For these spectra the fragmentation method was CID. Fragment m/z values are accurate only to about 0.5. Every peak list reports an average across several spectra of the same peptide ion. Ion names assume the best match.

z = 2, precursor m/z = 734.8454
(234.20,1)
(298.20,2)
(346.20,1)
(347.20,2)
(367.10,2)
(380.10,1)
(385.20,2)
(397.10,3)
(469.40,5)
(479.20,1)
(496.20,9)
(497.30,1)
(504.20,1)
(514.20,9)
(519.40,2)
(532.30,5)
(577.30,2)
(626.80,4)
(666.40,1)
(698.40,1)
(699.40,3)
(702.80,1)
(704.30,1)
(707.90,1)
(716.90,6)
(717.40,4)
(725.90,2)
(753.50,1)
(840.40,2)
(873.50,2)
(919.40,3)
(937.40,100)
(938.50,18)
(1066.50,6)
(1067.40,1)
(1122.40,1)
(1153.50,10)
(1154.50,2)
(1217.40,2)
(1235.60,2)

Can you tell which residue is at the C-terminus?
It is lysine (K).

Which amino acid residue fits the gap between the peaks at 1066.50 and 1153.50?
Gap 87.00: serine (S), residue mass 87.03.

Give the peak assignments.
347.20 -> y3 +LSK, 937.40 -> y9, 469.40 -> y9++, 1066.50 -> y10 +E, 1153.50 -> y11 +S, 626.80 -> y12++ +V, 532.30 -> b5, 919.40 -> y9-H2O, 298.20 -> b3-H2O, 385.20 -> b4-H2O, 514.20 -> b5-H2O, 1217.40 -> b12-H2O, 938.50 -> y9 isotope, 1067.40 -> y10 isotope, 1154.50 -> y11 isotope

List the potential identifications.
ESVSEPSSM[Oxidation]TALSK, probability 0.99

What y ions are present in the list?
y3, y9, y10, y11 and y12.

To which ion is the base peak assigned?
m/z 937.40 is y9: the last 9 residues (PSSMTALSK), charge 1+.

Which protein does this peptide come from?
Elongation factor 2 (eft201, O14460), residues 565 to 578.

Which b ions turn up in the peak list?
b5.